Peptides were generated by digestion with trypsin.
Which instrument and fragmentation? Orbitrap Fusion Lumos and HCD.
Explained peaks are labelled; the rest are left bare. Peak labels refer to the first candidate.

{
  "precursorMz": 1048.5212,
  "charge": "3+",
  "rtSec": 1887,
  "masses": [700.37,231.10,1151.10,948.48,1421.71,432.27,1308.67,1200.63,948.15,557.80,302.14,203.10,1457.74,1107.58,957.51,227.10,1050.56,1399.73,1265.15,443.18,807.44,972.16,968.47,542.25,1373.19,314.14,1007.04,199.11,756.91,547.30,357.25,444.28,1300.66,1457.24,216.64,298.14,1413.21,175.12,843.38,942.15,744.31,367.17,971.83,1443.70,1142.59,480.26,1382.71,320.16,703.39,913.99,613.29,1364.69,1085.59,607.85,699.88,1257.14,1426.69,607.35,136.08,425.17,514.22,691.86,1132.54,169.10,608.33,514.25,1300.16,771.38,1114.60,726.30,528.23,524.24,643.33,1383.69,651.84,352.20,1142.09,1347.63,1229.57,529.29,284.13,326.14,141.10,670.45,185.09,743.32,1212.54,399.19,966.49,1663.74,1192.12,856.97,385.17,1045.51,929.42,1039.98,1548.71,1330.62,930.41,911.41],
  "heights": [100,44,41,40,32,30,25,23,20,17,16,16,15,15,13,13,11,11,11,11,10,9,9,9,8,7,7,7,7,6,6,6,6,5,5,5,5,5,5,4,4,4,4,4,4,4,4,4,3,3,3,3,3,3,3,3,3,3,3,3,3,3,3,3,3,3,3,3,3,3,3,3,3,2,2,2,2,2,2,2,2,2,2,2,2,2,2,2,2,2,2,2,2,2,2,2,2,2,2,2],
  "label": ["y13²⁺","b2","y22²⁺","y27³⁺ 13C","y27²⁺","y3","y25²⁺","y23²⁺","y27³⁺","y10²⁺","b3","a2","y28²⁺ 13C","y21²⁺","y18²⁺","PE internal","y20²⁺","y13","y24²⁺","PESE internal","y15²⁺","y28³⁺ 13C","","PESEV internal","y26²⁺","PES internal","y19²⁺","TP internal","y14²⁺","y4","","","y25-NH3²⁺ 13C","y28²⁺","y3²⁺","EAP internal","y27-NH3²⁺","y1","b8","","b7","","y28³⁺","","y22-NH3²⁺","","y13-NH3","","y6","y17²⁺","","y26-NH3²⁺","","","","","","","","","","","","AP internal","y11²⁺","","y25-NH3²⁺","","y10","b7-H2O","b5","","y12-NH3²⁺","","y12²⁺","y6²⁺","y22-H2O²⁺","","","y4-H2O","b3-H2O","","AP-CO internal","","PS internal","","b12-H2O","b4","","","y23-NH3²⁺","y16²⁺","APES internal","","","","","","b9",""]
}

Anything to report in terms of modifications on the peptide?
Yes. On the peptide: deamidation on N27.

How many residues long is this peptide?
30 residues.

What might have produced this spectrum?
TEAPESEVSNSVSNVTIPSTPQSVGVN[+0.9840]TRR, 99%